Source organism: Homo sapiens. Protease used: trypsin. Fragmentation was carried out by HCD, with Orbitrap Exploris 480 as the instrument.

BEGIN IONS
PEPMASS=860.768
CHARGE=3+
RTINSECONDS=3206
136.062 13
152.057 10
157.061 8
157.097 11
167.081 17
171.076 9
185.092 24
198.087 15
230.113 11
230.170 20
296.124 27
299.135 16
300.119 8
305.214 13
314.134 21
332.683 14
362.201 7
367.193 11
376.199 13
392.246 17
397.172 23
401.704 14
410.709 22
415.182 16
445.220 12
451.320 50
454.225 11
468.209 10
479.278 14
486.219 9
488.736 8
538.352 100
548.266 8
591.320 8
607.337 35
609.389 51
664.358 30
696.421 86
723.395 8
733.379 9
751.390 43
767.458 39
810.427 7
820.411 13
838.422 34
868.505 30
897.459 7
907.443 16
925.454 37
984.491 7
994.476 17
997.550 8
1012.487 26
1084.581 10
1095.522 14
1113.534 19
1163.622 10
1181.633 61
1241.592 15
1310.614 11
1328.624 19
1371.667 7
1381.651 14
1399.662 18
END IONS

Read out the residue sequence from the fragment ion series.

The precursor at m/z 860.768 with charge 3+ has a neutral mass of 2579.282 Da.

The y ions, taken from the C-terminus, build up from water plus a proton (19.018):
y1 451.320: +432.302 = K(+304.21)
y2 538.352: +87.032 = S
y3 609.389: +71.037 = A
y4 696.421: +87.032 = S
y5 767.458: +71.037 = A
y6 868.505: +101.047 = T
y7 997.550: +129.045 = E
y8 1084.581: +87.031 = S
y9 1181.633: +97.052 = P
Remainder from the last y ion to MH+: 1398.66 = residues not identified by this step

b ions: N-terminus first, starting mass one proton (1.007):
b1 392.246: +391.239 = S with the terminal +304.21
b2 479.278: +87.032 = S
b3 607.337: +128.059 = Q
b4 664.358: +57.021 = G
b5 751.390: +87.032 = S
b6 838.422: +87.032 = S
b7 925.454: +87.032 = S
b8 1012.487: +87.033 = S
b9 1113.534: +101.047 = T
b10 1241.592: +128.058 = Q
b11 1328.624: +87.032 = S
b12 1399.662: +71.038 = A

Calculated mass 2579.281 Da; matched peptide (+304.21)-SSQGSSSSTQSAPSETASASK(+304.21).

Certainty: 0.99
Fragment assignments: y1 (451.320), y2 (538.352), y3 (609.389), y4 (696.421), y5 (767.458), y6 (868.505), y7 (997.550), y8 (1084.581), y9 (1181.633), y9^2 (591.320), b1 (392.246), b2 (479.278), b3 (607.337), b4 (664.358), b5 (751.390), b6 (838.422), b7 (925.454), b8 (1012.487), b9 (1113.534), b10 (1241.592), b11 (1328.624), b12 (1399.662), y9-H2O (1163.622), b5-H2O (733.379), b6-H2O (820.411), b7-H2O (907.443), b8-H2O (994.476), b9-H2O (1095.522), b11-H2O (1310.614), b12-H2O (1381.651), a5 (723.395), a6 (810.427), a7 (897.459), a8 (984.491), a12 (1371.667), int PS-CO (157.097), int PS-H2O (167.081), int PS (185.092), int TQ (230.113), int PSE-H2O (296.124), int PSE (314.134), int PSET (415.182), int PSETA (486.219), whole tag (305.214)